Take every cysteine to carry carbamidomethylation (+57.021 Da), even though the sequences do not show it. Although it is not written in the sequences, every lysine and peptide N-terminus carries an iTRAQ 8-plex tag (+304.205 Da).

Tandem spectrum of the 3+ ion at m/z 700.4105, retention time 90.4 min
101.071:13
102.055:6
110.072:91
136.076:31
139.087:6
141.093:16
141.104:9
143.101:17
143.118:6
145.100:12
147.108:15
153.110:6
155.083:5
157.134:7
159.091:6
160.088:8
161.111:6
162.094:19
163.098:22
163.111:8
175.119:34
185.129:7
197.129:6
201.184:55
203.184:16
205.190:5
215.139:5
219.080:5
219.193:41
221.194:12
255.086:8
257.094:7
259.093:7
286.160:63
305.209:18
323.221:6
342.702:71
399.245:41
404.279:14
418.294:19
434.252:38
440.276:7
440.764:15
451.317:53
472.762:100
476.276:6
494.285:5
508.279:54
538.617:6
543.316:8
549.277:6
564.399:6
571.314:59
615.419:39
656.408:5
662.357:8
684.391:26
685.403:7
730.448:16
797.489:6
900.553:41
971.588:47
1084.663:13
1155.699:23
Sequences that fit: {"EHLLM[+15.9949]ALAGIDTLLIR": "99%"}
Mods: oxidation on M5; Formula: C87[13C]7H163N24[15N]O26S; Calculated mass: 2098.2127 Da; Explained intensity: 61%; Backbone bonds with an ion: 11 of 15; Observed mass: 2098.210 Da; Order taken from the database: G9-I10, T12-I15
Peaks accounted for:
175.12	y1
615.42	y5
730.45	y6
900.55	y8
971.59	y9
1084.66	y10
1155.70	y11
434.25	b1
571.31	b2
286.16	b2^2+
684.39	b3
342.70	b3^2+
797.49	b4
399.25	b4^2+
472.76	b5^2+
508.28	b6^2+
685.40	b10^2+
543.32	a2
656.41	a3
157.13	AL-28 internal
185.13	AL internal
197.13	TL-18 internal
215.14	TL internal
219.08	M[+15.9949]A internal
102.06	immonium E
110.07	immonium H

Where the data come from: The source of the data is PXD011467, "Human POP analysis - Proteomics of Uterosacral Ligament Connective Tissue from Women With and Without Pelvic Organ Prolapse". Sampled organism(s): Homo sapiens. Sample conditions: material: uterosacral ligament connective tissue. Enzymatic digestion was performed using trypsin. Data were collected on Q Exactive.